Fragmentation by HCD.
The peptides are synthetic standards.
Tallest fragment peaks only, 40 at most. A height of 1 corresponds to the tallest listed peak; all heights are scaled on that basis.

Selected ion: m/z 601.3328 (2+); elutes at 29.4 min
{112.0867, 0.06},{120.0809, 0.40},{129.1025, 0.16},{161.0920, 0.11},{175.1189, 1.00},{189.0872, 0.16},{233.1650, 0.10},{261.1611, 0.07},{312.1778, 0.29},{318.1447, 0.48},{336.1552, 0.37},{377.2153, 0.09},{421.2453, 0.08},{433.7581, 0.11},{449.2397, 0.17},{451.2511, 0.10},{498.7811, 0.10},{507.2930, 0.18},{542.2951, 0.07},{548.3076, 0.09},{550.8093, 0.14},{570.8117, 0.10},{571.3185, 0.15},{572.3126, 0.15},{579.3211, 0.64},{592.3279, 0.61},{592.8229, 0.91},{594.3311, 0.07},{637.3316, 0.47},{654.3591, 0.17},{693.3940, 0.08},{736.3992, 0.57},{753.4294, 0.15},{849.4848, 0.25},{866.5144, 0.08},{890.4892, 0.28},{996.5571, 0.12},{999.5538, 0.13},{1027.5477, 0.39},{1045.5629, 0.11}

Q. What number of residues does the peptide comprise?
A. 9 residues.

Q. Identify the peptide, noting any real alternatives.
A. TSFIVWRHR (confidence 0.99)

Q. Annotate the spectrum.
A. immonium R-NH3 112.0867 | immonium F 120.0809 | a2 161.0920 | y1 175.1189 | b2 189.0872 | internal-FI-CO 233.1650 | internal-FI 261.1611 | y2 312.1778 | b3-H2O 318.1447 | b3 336.1552 | y5^2+ 377.2153 | a4 421.2453 | y6^2+ 433.7581 | b4 449.2397 | y3-NH3 451.2511 | y7-NH3^2+ 498.7811 | y7^2+ 507.2930 | y8-NH3^2+ 542.2951 | b5 548.3076 | y8^2+ 550.8093 | precursor-H2O^2+ 592.3279 | precursor-NH3^2+ 592.8229 | y4-NH3 637.3316 | y4 654.3591 | y5-NH3 736.3992 | y5 753.4294 | y6-NH3 849.4848 | y6 866.5144 | b7 890.4892 | y7-NH3 996.5571 | a8 999.5538 | b8 1027.5477